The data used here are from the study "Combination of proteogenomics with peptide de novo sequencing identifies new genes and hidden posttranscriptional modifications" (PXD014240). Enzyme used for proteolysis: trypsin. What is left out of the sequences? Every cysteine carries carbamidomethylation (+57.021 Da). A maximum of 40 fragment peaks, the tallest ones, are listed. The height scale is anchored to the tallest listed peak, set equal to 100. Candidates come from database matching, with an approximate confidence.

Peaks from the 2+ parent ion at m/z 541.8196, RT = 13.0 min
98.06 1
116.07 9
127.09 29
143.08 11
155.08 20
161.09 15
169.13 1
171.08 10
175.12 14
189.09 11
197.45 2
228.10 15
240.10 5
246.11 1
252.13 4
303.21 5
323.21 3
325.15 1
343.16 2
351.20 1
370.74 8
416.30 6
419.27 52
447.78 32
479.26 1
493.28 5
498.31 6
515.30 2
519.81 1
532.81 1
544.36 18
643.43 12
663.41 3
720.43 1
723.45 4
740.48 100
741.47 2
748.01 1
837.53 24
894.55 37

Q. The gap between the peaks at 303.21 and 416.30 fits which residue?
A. With a residue mass of 113.08, leucine or isoleucine (L/I) matches the gap of 113.09.

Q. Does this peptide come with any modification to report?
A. None to report.

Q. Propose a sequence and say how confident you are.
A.
  STGPPVQLKR, probability 99%

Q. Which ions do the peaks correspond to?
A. 175.12 y1; 303.21 y2; 416.30 y3; 544.36 y4; 643.43 y5; 740.48 y6; 370.74 y6++; 837.53 y7; 419.27 y7++; 894.55 y8; 447.78 y8++; 498.31 y9++; 189.09 b2; 246.11 b3; 343.16 b4; 723.45 y6-NH3; 171.08 b2-H2O; 228.10 b3-H2O; 325.15 b4-H2O; 161.09 a2; 532.81 precursor-H2O++; 127.09 int GP-CO; 155.08 int GP; 252.13 int GPP; 351.20 int GPPV; 663.41 int PPVQLK